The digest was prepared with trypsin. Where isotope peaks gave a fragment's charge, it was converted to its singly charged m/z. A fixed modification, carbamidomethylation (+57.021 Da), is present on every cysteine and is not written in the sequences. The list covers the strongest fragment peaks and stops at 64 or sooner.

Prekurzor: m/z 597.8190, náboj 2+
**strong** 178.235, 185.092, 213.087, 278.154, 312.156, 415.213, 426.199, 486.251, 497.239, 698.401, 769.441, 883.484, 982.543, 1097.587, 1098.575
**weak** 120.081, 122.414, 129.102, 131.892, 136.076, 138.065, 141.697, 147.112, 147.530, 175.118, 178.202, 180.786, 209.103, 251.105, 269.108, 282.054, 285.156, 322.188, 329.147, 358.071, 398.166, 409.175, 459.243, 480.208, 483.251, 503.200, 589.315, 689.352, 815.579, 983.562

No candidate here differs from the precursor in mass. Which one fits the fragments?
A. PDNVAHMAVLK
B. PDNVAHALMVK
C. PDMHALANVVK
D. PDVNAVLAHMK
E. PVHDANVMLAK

Answer: D, PDVNAVLAHMK. Counting the matched b and y ions gives 8 for A, 8 for B, 4 for C, 14 for D and 2 for E.

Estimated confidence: high
Marked peaks: y1 = 147.112 | y2 = 278.154 | y3 = 415.213 | y4 = 486.251 | y6 = 698.401 | y7 = 769.441 | y8 = 883.484 | y9 = 982.543 | y10 = 1097.587 | b2 = 213.087 | b3 = 312.156 | b4 = 426.199 | b5 = 497.239 | b9^2 = 459.243 | y1-H2O = 129.102 | b4-NH3 = 409.175 | b5-NH3 = 480.208 | a2 = 185.092 | int AH = 209.103 | int HM = 269.108 | int VNA = 285.156 | int LAH = 322.188 | int DVN = 329.147